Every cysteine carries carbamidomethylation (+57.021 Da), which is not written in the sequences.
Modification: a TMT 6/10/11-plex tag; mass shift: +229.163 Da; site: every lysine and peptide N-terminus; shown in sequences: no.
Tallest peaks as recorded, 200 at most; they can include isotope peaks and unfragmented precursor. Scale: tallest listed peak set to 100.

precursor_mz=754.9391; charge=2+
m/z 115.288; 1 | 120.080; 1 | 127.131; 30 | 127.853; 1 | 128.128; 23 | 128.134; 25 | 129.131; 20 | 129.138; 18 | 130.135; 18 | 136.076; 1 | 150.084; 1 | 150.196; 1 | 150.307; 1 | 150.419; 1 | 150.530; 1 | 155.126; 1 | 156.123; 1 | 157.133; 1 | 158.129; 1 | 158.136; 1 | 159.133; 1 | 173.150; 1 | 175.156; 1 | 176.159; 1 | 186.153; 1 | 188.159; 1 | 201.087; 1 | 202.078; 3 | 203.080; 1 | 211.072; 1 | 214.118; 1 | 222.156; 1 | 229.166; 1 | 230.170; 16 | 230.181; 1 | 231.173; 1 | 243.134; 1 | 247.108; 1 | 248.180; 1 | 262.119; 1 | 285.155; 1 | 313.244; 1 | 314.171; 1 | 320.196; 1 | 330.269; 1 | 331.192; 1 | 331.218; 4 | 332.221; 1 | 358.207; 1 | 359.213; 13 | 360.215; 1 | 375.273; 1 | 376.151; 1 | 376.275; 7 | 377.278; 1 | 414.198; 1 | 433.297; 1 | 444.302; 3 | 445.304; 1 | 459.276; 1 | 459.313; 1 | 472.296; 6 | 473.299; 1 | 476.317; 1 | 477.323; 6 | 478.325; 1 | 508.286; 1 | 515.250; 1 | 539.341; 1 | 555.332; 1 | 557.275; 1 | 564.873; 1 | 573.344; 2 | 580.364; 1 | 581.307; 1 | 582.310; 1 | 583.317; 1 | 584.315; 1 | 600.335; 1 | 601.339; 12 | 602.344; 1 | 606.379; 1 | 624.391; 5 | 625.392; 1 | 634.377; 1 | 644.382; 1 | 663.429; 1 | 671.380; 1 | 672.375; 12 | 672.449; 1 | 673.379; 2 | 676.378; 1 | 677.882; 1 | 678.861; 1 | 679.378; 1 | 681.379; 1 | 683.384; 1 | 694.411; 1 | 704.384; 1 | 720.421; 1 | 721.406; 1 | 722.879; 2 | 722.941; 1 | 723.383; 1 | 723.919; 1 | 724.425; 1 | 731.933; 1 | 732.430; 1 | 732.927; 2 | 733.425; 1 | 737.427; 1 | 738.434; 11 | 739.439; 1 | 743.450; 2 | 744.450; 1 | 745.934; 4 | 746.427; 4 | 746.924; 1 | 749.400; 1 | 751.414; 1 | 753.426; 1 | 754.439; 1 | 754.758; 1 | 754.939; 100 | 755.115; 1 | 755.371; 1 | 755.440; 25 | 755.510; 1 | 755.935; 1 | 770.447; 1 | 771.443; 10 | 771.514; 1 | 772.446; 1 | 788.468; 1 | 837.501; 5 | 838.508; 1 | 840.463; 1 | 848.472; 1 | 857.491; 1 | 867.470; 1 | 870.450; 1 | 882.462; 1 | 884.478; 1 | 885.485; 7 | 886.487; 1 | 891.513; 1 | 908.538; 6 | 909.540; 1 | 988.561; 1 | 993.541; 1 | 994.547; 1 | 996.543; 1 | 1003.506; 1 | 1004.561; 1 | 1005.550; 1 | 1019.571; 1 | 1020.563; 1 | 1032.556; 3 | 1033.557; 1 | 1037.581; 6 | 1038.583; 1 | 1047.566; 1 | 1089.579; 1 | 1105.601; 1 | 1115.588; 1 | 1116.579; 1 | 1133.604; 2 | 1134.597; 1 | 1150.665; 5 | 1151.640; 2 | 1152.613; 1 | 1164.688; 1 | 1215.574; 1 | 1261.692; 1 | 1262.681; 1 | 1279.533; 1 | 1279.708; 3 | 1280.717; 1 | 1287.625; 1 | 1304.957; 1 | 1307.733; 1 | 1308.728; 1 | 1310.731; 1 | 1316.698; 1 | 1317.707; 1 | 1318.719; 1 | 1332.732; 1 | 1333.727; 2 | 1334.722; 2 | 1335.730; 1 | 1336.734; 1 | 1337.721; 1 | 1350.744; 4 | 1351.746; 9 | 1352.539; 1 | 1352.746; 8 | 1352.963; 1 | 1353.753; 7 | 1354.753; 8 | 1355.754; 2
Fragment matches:
376.275,y1 +K
477.323,y2 +T
624.391,y3 +F
738.434,y4 +N
837.501,y5 +V
908.538,y6 +A
1037.581,y7 +E
1150.665,y8 +I
359.213,b1 +E
472.296,b2 +I
601.339,b3 +E
672.375,b4 +A
771.443,b5 +V
885.485,b6 +N
1032.556,b7 +F
1133.604,b8 +T
459.313,y2-H2O
606.379,y3-H2O
720.421,y4-H2O
721.406,y4-NH3
891.513,y6-NH3
1019.571,y7-H2O
867.470,b6-H2O
1115.588,b8-H2O
331.218,a1
444.302,a2
573.344,a3
644.382,a4
743.450,a5
857.491,a6
1004.561,a7
1105.601,a8
745.934,precursor-H2O++
746.427,precursor-NH3++
754.939,precursor++
201.087,internal EA
214.118,internal VN
243.134,internal IE
262.119,internal NF
285.155,internal AVN
314.171,internal IEA
414.198,internal EAVN
120.080,imm F
230.170,tag ion
127.131,reporter ion
128.128,reporter ion
128.134,reporter ion
129.131,reporter ion
129.138,reporter ion
130.135,reporter ion
231.173,tag ion M+1
332.221,a1 M+1
360.215,b1 M+1
377.278,y1 M+1
445.304,a2 M+1
473.299,b2 M+1
478.325,y2 M+1
602.344,b3 M+1
625.392,y3 M+1
673.379,b4 M+1
739.439,y4 M+1
744.450,a5 M+1
746.924,precursor-NH3++ M+1
755.440,precursor++ M+1
755.935,precursor++ M+2
772.446,b5 M+1
838.508,y5 M+1
886.487,b6 M+1
909.540,y6 M+1
1033.557,b7 M+1
1038.583,y7 M+1
Likeliest peptide: EIEAVNFTK
Conf.: 0.99
Modified residues: only the fixed ones; Molecular formula: C63[13C]8H115N13[15N]2O20; Theoretical neutral mass: 1507.8652 Da; Error: -1.0 ppm; Explained intensity: 83%; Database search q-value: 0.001; Neutral mass: 1507.864 Da

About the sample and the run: Species sampled: Chryseobacterium sp. P567. Experimental condition: strain: WX1; material: cells; time: 24 h; medium: doxycycline degradation medium. Proteins were subjected to digestion with trypsin. Precursors were fragmented using HCD; instrument: Orbitrap Exploris 480.